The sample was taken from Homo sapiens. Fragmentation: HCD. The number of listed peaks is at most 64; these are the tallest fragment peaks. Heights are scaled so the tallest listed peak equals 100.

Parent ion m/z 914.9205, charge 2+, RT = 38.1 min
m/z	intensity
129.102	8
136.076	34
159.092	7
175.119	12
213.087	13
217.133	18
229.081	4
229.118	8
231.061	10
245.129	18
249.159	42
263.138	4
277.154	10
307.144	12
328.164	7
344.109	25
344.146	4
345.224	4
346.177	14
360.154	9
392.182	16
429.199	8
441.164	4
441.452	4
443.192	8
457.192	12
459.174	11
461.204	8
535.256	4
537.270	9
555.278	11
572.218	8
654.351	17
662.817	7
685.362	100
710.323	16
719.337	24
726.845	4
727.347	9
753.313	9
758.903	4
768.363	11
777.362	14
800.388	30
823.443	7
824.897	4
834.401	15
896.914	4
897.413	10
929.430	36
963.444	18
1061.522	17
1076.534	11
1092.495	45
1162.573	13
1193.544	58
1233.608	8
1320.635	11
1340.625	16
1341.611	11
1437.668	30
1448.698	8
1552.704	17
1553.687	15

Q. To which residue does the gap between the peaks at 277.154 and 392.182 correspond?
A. The spacing comes out at 115.028. That corresponds to aspartate (D), residue mass 115.027.

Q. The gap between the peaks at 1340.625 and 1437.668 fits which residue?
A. The gap comes to 97.043. The residue that fits is proline (P), residue mass 97.053.

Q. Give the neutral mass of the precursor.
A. Using (m/z − 1.00728) × 2, the mass is 1827.826 Da.

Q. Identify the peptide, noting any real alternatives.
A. YIDPFTYEDPNEAVR, probability 99%

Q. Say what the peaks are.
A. {"y1": 175.119, "y3": 345.224, "y6": 685.362, "y7": 800.388, "y8": 929.430, "y9": 1092.495, "y10": 1193.544, "y11": 1340.625, "y12": 1437.668, "y12²⁺": 719.337, "y13": 1552.704, "b2": 277.154, "b3": 392.182, "y12-H2O²⁺": 710.323, "a2": 249.159, "int. DP": 213.087, "int. PF-CO": 217.133, "int. ID": 229.118, "int. PF": 245.129, "int. PFT-H2O": 328.164, "int. PFT": 346.177, "int. DPF": 360.154, "int. DPFT": 461.204, "int. PFTYED": 753.313, "imm. Y": 136.076}
Probably co-isolated: KPFPINHGETSDETLLEDAIEVC[Carbamidomethyl]K (3+), giving y2 307.144, y4 535.256, y7 834.401, y8 963.444, y9 1076.534